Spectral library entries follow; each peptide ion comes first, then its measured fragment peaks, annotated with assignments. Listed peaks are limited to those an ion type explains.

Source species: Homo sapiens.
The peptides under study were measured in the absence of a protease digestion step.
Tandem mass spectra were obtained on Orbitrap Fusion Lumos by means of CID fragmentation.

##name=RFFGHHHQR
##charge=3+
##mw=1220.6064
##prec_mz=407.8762
# ProductMz,Abund,assignment
175.1184,0.228,y1
220.6213,0.079,y3++
275.1236,0.043,int HH
289.1505,1.000,y4++
303.1770,0.307,y2
323.1649,0.057,b5++
382.6898,0.128,b6-H2O++
391.6948,0.167,b6++
440.2354,0.971,y3
460.2247,0.125,b7++
508.2662,0.147,b4
524.2540,0.074,b8++
577.2935,0.224,y4
617.3292,0.062,a5
645.3239,0.771,b5
782.3862,0.040,b6
How sure: secure, 99%